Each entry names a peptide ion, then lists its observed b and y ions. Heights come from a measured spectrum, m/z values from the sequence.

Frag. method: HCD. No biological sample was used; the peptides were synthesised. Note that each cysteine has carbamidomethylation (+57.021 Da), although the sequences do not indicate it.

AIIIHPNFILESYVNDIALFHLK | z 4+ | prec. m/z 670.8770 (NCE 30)
185.128 794 b2
397.256 154 y3
544.324 191 y4
585.338 215 y10²⁺
657.408 175 y5
728.445 938 y6
841.529 204 y7
906.520 677 b8
956.556 198 y8
1019.604 179 b9
1070.599 999 y9
1169.668 261 y10

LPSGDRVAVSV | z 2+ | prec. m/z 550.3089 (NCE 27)
118.086 59 y1
205.118 328 y2
211.144 104 b2
298.176 14 b3
304.187 26 y3
363.201 10 b7²⁺
375.224 4 y4
398.719 60 b8²⁺
448.253 103 b9²⁺
470.225 6 b5
491.769 94 b10²⁺
493.767 999 y10²⁺
626.326 8 b6
630.393 22 y6
725.394 22 b7
745.420 12 y7
796.431 91 b8
802.442 83 y8
889.474 474 y9
895.500 251 b9
982.532 55 b10
986.527 215 y10

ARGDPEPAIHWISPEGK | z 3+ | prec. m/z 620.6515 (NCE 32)
147.113 178 y1
204.134 711 y2
228.146 41 b2
249.127 20 b5²⁺
285.167 11 b3
313.648 66 b6²⁺
333.177 54 y3
362.175 228 b7²⁺
397.693 150 b8²⁺
400.194 999 b4
408.716 7 y7²⁺
430.230 591 y4
454.235 58 b9²⁺
477.246 627 y8²⁺
497.247 70 b5
517.262 530 y5
522.765 935 b10²⁺
533.788 65 y9²⁺
569.306 8 y10²⁺
615.804 500 b11²⁺
617.833 388 y11²⁺
626.289 734 b6
630.346 434 y6
672.346 194 b12²⁺
715.862 284 b13²⁺
723.342 7 b7
730.880 137 y13²⁺
764.389 31 b14²⁺
794.379 619 b8
816.425 696 y7
816.904 14 y15²⁺
828.910 170 b15²⁺
857.421 50 b16²⁺
907.463 931 b9
953.484 331 y8
1044.522 143 b10
1066.568 44 y9
1137.605 28 y10
1230.601 14 b11
1234.658 56 y11
1343.686 17 b12
1430.718 9 b13

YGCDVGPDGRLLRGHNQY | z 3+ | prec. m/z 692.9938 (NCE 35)
182.081 299 y1
221.092 189 b2
310.140 45 y2
381.123 111 b3
496.150 150 b4
607.331 969 y10²⁺
713.371 169 y12²⁺
741.882 999 y13²⁺
774.364 74 y6
791.416 757 y14²⁺
848.929 409 y15²⁺
887.448 59 y7
928.945 275 y16²⁺
957.455 769 y17²⁺

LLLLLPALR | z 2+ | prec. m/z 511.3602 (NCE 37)
175.119 171 y1
227.175 999 b2
228.650 57 y4²⁺
285.192 15 y5²⁺
288.203 18 y2
340.259 336 b3
359.240 18 y3
453.344 34 b4
456.293 820 y4
569.377 565 y5
682.461 695 y6
795.545 950 y7
908.629 93 y8

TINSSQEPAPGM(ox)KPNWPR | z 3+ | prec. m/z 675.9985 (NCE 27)
175.119 52 y1
215.139 501 b2
272.172 92 y2
329.182 142 b3
335.177 19 y5²⁺
416.214 31 b4
458.251 23 y3
501.253 29 y8²⁺
549.779 321 y9²⁺
585.298 51 y10²⁺
631.305 26 b6
633.824 616 y11²⁺
669.347 170 y5
698.346 132 y12²⁺
760.347 34 b7
762.375 142 y13²⁺
797.442 26 y6
805.891 350 y14²⁺
849.407 293 y15²⁺
857.400 19 b8
906.428 999 y16²⁺
944.477 33 y7
1098.551 155 y9
1169.588 22 y10
1266.641 166 y11
1395.684 24 y12

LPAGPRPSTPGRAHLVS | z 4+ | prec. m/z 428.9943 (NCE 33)
106.050 173 y1
205.118 227 y2
211.144 111 b2
247.145 12 y7³⁺
282.181 14 b3
339.203 7 b4
418.741 36 y8²⁺
420.239 24 b13³⁺
439.248 11 b9²⁺
455.261 11 y4
465.925 588 b14³⁺
501.611 26 y15³⁺
503.620 16 b15³⁺
516.285 27 b11²⁺
533.962 70 y16³⁺
629.854 29 b13²⁺
639.357 21 y12²⁺
687.884 23 y13²⁺
698.384 999 b14²⁺
716.394 220 y14²⁺
739.421 15 y7
751.913 282 y15²⁺
754.926 14 b15²⁺
836.474 73 y8
1121.606 26 y11

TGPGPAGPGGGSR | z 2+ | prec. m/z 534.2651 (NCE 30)
159.076 16 b2
175.119 6 y1
256.129 17 b3
262.151 2 y2
294.148 2 y7²⁺
313.151 71 b4
319.172 4 y3
376.194 8 y4
378.193 220 y9²⁺
406.704 63 y10²⁺
410.203 4 b5
433.215 8 y5
455.230 999 y11²⁺
481.241 15 b6
483.741 156 y12²⁺
530.268 126 y6
538.262 5 b7
587.290 171 y7
658.327 45 y8
692.336 1 b9
755.379 253 y9
812.401 147 y10
909.454 31 y11
966.475 3 y12

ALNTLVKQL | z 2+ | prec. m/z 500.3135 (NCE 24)
132.102 218 y1
185.128 594 b2
260.160 211 y2
299.171 187 b3
388.255 448 y3
400.219 260 b4
408.253 150 y7²⁺
434.766 136 b8²⁺
464.795 61 y8²⁺
487.324 709 y4
513.303 233 b5
600.408 386 y5
612.372 206 b6
701.456 415 y6
740.466 86 b7
815.499 999 y7
868.525 348 b8
928.583 25 y8

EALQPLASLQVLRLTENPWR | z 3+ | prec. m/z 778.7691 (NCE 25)
175.119 16 y1
201.087 68 b2
314.171 68 b3
442.230 55 b4
572.294 20 y4
706.394 22 y11²⁺
806.452 55 y13²⁺
841.970 74 y14²⁺
898.513 24 y15²⁺
939.028 12 b17²⁺
947.039 999 y16²⁺
1011.068 79 y17²⁺
1067.610 33 y18²⁺